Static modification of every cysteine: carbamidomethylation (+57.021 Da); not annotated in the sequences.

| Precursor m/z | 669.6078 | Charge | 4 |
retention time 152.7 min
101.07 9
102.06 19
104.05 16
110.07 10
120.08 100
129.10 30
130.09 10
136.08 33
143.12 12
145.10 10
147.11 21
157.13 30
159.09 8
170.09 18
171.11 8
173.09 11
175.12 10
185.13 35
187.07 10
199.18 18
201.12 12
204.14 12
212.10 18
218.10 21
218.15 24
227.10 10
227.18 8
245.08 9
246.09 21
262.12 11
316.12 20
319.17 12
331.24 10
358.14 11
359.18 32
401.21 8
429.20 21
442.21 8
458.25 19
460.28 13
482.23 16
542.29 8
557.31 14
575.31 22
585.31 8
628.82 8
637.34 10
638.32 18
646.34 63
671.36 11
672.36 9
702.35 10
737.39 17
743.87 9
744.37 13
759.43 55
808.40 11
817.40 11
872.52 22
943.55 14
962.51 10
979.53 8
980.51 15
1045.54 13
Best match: LAFNGVGKEEPNFTEVALIADEIAK
Confidence in the match: near certain, 99%
PTMs: none
Molecular formula: C121H191N29O39
Calculated mass: 2674.3854 Da
Precursor error: +6.2 ppm
Precursor neutral mass: 2674.402 Da
Order not fixed by the main ion series: L1-A2, F3-E10, P11-N12, T14-E15
What each peak is:
102.06 → immonium E
120.08 → immonium F
129.10 → y1-H2O
130.09 → y1-NH3
143.12 → internal VA-CO
147.11 → y1
157.13 → a2
171.11 → internal VA
185.13 → b2
187.07 → internal AD
199.18 → internal LI-CO
201.12 → y2-NH3
212.10 → internal PN
218.15 → y2
227.10 → internal EP
227.18 → internal LI
245.08 → internal DE
262.12 → internal FN
316.12 → internal ADE
331.24 → y3
401.21 → internal TEVA
429.20 → internal IADE
460.28 → y4
575.31 → y5
585.31 → b6-NH3
628.82 → b12^2
646.34 → y6
702.35 → b13^2
743.87 → b14-H2O^2
744.37 → b14-NH3^2
759.43 → y7
808.40 → b15-H2O^2
817.40 → b15^2
872.52 → y8
943.55 → y9
1045.54 → b10

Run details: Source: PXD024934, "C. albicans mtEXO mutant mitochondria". The sample was prepared from Candida albicans. Experimental condition: material: isolated mitochondria; extract: FASP trypsin digest. Proteolysis: trypsin. Fragmentation was carried out by HCD, with LTQ Orbitrap Elite as the instrument.